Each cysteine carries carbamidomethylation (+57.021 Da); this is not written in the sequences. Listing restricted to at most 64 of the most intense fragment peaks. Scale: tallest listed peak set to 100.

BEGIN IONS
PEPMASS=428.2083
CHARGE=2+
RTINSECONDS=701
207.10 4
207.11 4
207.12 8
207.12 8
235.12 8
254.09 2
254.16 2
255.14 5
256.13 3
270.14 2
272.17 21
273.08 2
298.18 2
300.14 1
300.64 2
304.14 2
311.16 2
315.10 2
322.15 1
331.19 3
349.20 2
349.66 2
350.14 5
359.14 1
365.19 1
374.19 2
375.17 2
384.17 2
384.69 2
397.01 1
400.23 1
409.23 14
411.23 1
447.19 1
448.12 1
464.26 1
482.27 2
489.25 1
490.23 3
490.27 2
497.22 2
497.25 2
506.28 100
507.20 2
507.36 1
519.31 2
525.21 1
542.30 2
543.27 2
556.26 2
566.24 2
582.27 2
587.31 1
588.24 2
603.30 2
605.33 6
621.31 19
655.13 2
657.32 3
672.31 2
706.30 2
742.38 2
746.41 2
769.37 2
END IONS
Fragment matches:
* 207.12 = internal-PH-CO
* 235.12 = internal-PH
* 255.14 = y2-NH3
* 272.17 = y2
* 311.16 = y5++
* 350.14 = b3
* 384.69 = y6++
* 409.23 = y3
* 447.19 = b4
* 489.25 = y4-NH3
* 506.28 = y4
* 566.24 = b5-H2O
* 603.30 = y5-H2O
* 621.31 = y5
Peptide call: SFDPHPR 99%
Monoisotopic mass: 854.4035 Da
Precursor mass error: -1.7 ppm
Backbone bonds with an ion: 5 of 6
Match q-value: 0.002
Species: Caulobacter vibrioides
Precursor neutral mass: 854.402 Da
Cleavage: one end was not made by the enzyme
Order not fixed by the main ion series: P6-R7

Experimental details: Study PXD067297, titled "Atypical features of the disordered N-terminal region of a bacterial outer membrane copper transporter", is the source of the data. The sample material stems from Caulobacter vibrioides NA1000. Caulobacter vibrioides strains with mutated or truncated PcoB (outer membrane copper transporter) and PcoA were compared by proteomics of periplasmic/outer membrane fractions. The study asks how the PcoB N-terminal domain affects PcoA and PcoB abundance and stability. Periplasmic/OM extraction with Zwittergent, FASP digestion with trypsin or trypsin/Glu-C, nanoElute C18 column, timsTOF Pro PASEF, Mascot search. Recorded for this sample: strain: NA1000; medium: PYE. Peptides were produced with trypsin as the protease. Acquisition was done on timsTOF Pro.